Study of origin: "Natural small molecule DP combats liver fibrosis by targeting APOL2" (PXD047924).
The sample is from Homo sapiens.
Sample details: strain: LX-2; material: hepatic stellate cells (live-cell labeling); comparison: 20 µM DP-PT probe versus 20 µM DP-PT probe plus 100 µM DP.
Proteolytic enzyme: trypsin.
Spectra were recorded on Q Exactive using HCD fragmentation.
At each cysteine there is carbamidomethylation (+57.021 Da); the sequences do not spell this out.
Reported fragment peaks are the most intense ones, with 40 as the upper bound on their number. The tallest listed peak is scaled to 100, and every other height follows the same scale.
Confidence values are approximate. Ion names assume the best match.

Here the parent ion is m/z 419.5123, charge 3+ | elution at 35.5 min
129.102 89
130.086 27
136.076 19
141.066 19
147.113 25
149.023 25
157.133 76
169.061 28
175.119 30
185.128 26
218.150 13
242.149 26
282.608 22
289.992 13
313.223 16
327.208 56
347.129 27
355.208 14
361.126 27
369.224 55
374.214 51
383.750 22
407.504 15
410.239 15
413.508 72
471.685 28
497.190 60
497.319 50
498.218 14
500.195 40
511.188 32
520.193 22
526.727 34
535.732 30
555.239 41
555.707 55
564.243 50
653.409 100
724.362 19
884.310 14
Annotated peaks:
129.102  y1-H2O
413.508  precursor-H2O^3
555.707  b11^2
564.243  y11^2
555.239  y11-H2O^2
526.727  y10-H2O^2
511.188  b10-H2O^2
535.732  y10^2
169.061  b2-H2O
130.086  y1-NH3
147.113  y1
520.193  b10^2
136.076  Imm-Y
884.310  b9-H2O
355.208  y3
498.218  y9-H2O^2
218.150  y2
Proposed sequence: EGGGSLAEYHAK and a calcium ion in place of two protons (+37.947 Da), position not fixed by the fragments (40%)
Observed mass: 1255.515 Da